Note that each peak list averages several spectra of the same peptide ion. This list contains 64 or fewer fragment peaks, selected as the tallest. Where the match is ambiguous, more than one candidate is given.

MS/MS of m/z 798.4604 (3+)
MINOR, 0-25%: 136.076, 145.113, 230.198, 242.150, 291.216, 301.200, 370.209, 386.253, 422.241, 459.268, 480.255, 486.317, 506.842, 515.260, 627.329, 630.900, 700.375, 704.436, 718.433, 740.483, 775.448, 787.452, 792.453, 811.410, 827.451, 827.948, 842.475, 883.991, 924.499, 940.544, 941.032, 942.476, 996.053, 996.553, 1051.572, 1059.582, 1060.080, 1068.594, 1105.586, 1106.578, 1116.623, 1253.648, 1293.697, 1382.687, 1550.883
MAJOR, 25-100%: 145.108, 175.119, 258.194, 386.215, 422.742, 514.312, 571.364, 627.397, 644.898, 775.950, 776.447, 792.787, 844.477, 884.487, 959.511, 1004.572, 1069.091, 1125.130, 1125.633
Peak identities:
145.108: intact tag
175.119: y1
230.198: a1
242.150: QI internal
258.194: b1
370.209: QQI internal
386.215: y3
386.253: b2
422.742: y6^2
459.268: GK(itraq4)E internal
486.317: a3
506.842: b6^2
514.312: b3
515.260: y4
571.364: b7^2
627.397: b4
644.898: b8^2
718.433: b9^2
740.483: b5
775.448: b10^2
787.452: y5
792.453: p-H2O^3
792.787: p-NH3^3
827.451: y11^2
827.948: y11^2+i
844.477: y6
883.991: y12^2
884.487: y12^2+i
940.544: y13^2
941.032: y13^2+i
1059.582: y15-H2O^2
1060.080: y15-NH3^2
1068.594: y15^2
1069.091: y15^2+i
1105.586: y8
Peptide: (itraq4)-IQQIIK(itraq4)EFFNGK(itraq4)EPNR 99%
Modifications: an iTRAQ 4-plex tag on the N-terminus, an iTRAQ 4-plex tag on K6 and an iTRAQ 4-plex tag on K12
Elemental formula: C101[13C]9H177N28[15N]3O28
Theoretical neutral mass: 2392.3592 Da
Backbone bonds with an ion: 14 of 15
Order not shown by the fragments: P14-N15

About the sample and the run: Species sampled: Plasmodium falciparum. Fragmentation type: HCD.